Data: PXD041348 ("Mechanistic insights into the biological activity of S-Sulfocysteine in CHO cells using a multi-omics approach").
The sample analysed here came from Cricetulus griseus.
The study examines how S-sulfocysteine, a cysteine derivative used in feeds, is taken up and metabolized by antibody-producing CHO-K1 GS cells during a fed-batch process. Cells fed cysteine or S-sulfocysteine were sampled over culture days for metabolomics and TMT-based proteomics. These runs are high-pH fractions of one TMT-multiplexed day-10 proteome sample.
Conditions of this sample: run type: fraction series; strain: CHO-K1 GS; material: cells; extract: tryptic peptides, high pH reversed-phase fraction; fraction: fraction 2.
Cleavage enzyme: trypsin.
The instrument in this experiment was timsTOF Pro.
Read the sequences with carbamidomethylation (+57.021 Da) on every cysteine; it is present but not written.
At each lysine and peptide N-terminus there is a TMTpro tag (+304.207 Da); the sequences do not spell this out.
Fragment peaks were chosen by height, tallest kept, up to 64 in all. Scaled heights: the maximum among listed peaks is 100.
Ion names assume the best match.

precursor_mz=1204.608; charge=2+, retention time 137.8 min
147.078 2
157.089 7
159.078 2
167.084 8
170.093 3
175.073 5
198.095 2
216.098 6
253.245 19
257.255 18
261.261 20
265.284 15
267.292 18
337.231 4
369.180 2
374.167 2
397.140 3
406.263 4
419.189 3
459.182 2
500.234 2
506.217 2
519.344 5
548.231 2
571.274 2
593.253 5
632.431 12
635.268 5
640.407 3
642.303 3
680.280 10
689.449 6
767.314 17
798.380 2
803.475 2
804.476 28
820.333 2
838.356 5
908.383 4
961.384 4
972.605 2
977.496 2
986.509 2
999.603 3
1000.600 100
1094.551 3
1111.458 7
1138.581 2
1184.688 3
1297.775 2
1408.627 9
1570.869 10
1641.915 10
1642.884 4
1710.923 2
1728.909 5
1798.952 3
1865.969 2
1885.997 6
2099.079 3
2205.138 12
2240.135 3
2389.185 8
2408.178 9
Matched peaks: 419.19: y4, 506.22: y5 +S, 593.25: y6 +S, 680.28: y7 +S, 767.31: y8 +S, 838.36: y9 +A, 1111.46: y12 +SDA, 1408.63: y15 +PSL, 406.26: b1 +T, 519.34: b2 +L, 632.43: b3 +L, 689.45: b4 +G, 804.48: b5 +D, 1000.60: b7 +PV, 1184.69: b9 +PS, 1297.78: b10 +L, 1570.87: b13 +SDA, 1641.92: b14 +A, 1728.91: b15 +S, 2205.14: b20, 820.33: y9-H2O, 1710.92: b15-H2O, 972.61: a7, 147.08: int(SS-CO), 159.08: int(AS), 175.07: int(SS), 216.10: int(SQ), 369.18: int(GDPV), 374.17: int(SQSA), 500.23: int(PSLSD), 571.27: int(PSLSDA)
Top candidate: TLLGDPVPSLSDAASSSSQSAN
Assignment confidence: 99%
Modified residues: only the fixed ones
Chemical formula: C94[13C]7H167N25[15N]2O40
Matched intensity: 60%
Cleavages seen: 15 of 21
Cleavage: one end was not made by the enzyme